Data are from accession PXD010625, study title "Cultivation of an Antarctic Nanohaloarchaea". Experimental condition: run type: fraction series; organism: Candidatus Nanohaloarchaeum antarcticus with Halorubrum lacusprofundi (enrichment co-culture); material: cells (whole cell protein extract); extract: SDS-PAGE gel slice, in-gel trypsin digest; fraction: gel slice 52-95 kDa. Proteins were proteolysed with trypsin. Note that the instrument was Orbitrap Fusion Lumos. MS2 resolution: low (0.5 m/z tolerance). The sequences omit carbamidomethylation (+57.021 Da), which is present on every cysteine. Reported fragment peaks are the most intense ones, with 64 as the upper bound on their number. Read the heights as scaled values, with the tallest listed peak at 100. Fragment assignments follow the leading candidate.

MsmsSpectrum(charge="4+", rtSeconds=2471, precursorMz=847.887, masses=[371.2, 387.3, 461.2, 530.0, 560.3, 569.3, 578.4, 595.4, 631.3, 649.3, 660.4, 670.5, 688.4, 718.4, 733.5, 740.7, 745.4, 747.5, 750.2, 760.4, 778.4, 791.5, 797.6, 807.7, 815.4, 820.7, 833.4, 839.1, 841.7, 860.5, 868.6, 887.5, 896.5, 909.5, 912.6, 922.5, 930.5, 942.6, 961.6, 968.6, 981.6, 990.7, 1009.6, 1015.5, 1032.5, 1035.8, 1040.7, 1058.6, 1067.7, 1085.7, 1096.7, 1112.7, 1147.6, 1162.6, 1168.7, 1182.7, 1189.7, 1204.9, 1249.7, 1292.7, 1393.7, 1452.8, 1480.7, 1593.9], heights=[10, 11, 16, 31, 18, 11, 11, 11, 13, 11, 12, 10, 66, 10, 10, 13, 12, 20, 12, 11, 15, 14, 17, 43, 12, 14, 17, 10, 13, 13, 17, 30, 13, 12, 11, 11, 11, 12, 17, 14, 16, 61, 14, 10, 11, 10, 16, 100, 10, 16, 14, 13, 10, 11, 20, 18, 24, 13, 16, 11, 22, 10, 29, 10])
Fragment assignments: b4-H2O 461.2; y10^2+ 530.0; b5-H2O 560.3; b5 578.4; y11^2+ 595.4; b6-H2O 631.3; b6 649.3; y6-H2O 670.5; y6 688.4; b7-H2O 760.4; b7 778.4; y15^2+ 797.6; y8 860.5; y17^2+ 868.6; y9 961.6; y19^2+ 990.7; y10 1058.6; y21^2+ 1112.7; b11-H2O 1147.6; y11 1189.7; y13 1393.7; y14 1480.7; y15 1593.9
Proposed peptide: EYDAVAEAMANDEPFAALSGFMPTGDPHIGHK (99%)
Elemental formula: C149H218N38O49S2 | Monoisotopic mass: 3387.5176 Da | Bond coverage: 14 of 31 | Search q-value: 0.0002 | Order not fixed by the main ion series: E1-V5, A8-N11, D12-E13, P14-F15, G20-F21, G25-D26, P27-K32